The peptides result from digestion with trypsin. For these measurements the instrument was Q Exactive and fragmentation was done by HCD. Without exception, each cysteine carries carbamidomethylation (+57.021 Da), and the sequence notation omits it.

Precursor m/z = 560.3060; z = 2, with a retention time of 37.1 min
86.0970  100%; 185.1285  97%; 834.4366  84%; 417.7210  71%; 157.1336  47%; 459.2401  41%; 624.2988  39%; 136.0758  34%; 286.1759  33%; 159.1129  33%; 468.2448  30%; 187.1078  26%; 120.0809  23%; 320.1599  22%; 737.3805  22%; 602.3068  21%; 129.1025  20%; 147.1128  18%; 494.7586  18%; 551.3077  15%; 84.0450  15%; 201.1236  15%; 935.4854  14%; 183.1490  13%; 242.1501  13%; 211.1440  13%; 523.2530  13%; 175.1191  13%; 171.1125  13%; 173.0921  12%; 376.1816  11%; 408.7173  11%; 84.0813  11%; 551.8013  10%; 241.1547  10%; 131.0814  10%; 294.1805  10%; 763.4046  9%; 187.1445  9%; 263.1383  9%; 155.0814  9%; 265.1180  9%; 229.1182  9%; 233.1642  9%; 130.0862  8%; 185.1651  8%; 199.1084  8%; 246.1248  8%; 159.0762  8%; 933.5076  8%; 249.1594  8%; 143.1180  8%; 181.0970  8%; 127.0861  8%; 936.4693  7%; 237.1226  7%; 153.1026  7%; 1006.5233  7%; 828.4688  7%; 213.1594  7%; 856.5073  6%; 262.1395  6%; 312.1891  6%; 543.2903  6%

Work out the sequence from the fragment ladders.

For the precursor at m/z 560.3060 in charge state 2+, the neutral mass is 1118.597 Da.

Take water plus a proton (19.018) as the start and read the y series from the C-terminus:
y1 147.1128: +128.0950 = K
y2 262.1395: +115.0267 = D
y3 376.1816: +114.0421 = N
y4 523.2530: +147.0714 = F
y5 624.2988: +101.0458 = T
y6 737.3805: +113.0817 = L/I
y7 834.4366: +97.0561 = P
y8 935.4854: +101.0488 = T
y9 1006.5233: +71.0379 = A
End of the y ladder to MH+: 113.08 = L/I

Starting from a proton (1.007), the b series reads from the N-terminus:
b2 185.1285: +184.1212 = perhaps A + L/I (order unknown)
b3 286.1759: +101.0474 = T

The peptide comes out as LATPLTFNDK, calculated mass 1118.597 Da. The steps do not tell L from I, so the letters chosen there are not shown by the ladders.

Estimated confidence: very high
Identified fragments:
| m/z | ion |
|---|---|
| 84.0813 | imm K-17 |
| 86.0970 | imm L/I |
| 120.0809 | imm F |
| 129.1025 | y1-18 |
| 130.0862 | y1-17 |
| 147.1128 | y1 |
| 155.0814 | AT-18 internal |
| 157.1336 | a2 |
| 171.1125 | TP-28 internal |
| 173.0921 | AT internal |
| 181.0970 | TP-18 internal |
| 183.1490 | PL-28 internal |
| 185.1285 | b2 |
| 199.1084 | TP internal |
| 211.1440 | PL internal |
| 262.1395 | y2 |
| 286.1759 | b3 |
| 294.1805 | TPL-18 internal |
| 312.1891 | TPL internal |
| 376.1816 | y3 |
| 408.7173 | y7-18(2+) |
| 417.7210 | y7(2+) |
| 459.2401 | y8-18(2+) |
| 468.2448 | y8(2+) |
| 494.7586 | y9-18(2+) |
| 523.2530 | y4 |
| 624.2988 | y5 |
| 737.3805 | y6 |
| 834.4366 | y7 |
| 935.4854 | y8 |
| 1006.5233 | y9 |